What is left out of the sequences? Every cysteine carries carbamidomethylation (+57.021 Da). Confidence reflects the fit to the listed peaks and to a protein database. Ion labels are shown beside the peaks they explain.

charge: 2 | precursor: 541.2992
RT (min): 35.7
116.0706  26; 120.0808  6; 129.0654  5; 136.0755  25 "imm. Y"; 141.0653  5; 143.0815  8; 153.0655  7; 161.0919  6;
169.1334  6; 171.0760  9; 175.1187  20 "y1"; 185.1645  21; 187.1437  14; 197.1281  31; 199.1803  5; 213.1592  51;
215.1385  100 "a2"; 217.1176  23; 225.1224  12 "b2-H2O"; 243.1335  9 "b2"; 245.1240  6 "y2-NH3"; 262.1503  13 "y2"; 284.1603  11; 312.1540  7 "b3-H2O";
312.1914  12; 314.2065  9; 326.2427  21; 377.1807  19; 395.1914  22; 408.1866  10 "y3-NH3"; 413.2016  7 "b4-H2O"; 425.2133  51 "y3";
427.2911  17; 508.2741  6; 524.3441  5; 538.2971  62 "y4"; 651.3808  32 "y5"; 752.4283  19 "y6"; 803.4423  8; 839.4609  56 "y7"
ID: ELSTLIYSR
Est. probability: 0.99
PTMs: none
Formula: C48H80N12O16
Mass error: +2.1 ppm
Order not shown by the fragments: E1-L2

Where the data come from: Digestion protease: trypsin. Spectra from Q Exactive, fragmentation method HCD.